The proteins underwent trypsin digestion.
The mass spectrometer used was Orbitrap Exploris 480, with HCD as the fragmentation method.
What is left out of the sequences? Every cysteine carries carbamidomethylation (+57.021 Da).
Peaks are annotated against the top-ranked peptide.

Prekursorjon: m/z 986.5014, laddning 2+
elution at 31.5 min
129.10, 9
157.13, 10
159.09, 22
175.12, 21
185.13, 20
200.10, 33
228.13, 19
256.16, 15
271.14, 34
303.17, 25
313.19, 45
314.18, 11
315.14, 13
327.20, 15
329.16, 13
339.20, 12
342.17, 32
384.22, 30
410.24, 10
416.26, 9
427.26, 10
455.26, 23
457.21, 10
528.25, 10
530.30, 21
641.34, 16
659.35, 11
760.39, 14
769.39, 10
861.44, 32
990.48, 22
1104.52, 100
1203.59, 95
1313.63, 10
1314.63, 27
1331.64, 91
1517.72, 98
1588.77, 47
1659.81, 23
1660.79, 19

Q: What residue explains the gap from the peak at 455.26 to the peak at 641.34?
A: Taking the difference yields 186.08, in agreement with tryptophan (W), residue mass 186.08.

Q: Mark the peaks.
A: 175.12 [y1 +R]; 303.17 [y3 +GA]; 416.26 [y4 +I]; 530.30 [y5 +N]; 659.35 [y6 +E]; 760.39 [y7 +T]; 861.44 [y8 +T]; 990.48 [y9 +E]; 1104.52 [y10 +N]; 1203.59 [y11 +V]; 1331.64 [y12 +Q]; 1517.72 [y13 +W]; 1588.77 [y14 +A]; 1659.81 [y15 +A]; 185.13 [b2 +IA]; 313.19 [b3 +Q]; 384.22 [b4 +A]; 455.26 [b5 +A]; 641.34 [b6 +W]; 769.39 [b7 +Q]; 1313.63 [b12]; 1314.63 [y12-NH3]; 157.13 [a2]; 427.26 [a5]; 200.10 [internal-AQ]; 228.13 [internal-QV]; 271.14 [internal-AQA]; 315.14 [internal-WQ]; 329.16 [internal-AAW]; 342.17 [internal-QVN]; 457.21 [internal-QAAW]; 528.25 [internal-WQVN]; 159.09 [immonium W]

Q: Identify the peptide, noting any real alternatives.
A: IAQAAWQVNETTENIGAR (99%)